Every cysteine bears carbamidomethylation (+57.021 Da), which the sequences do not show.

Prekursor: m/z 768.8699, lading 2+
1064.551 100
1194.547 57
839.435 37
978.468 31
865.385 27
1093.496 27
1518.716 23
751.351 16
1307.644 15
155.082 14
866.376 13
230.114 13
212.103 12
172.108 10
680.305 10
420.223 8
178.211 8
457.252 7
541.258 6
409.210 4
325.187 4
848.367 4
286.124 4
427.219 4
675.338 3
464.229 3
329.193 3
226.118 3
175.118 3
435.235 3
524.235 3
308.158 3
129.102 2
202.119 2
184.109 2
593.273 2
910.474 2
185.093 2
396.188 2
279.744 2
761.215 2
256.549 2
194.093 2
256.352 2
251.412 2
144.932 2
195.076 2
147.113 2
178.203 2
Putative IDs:
1. QTITDINASEMTGR, 99%
Calculated monoisotopic mass: 1535.7250 Da
Mass error: +0.2 ppm
Explained intensity: 50%
Cleavages seen: 10 of 13
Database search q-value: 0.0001
Measured neutral mass: 1535.725 Da
Fragment matches: y1 = 175.12; a2 = 202.12; b2-H2O = 212.10; b2 = 230.11; b3-H2O = 325.19; b4-NH3 = 427.22; y4 = 464.23; b5-H2O = 541.26; y5 = 593.27; y6 = 680.31; y7 = 751.35; b8-H2O = 839.44; y8-NH3 = 848.37; y8 = 865.39; y9 = 978.47; y10 = 1093.50; y11 = 1194.55

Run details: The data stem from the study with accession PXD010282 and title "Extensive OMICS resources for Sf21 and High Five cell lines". Species in the dataset: Spodoptera frugiperda and Trichoplusia ni. Conditions of this sample: strain: High Five; material: cells; extract: tryptic peptides, high pH reversed-phase prefractionated; method: MaxQuant Andromeda peak list, HCD FTMS. Proteins were cut into peptides with trypsin. Fragments with a clear isotope pattern were recalculated as singly charged ions.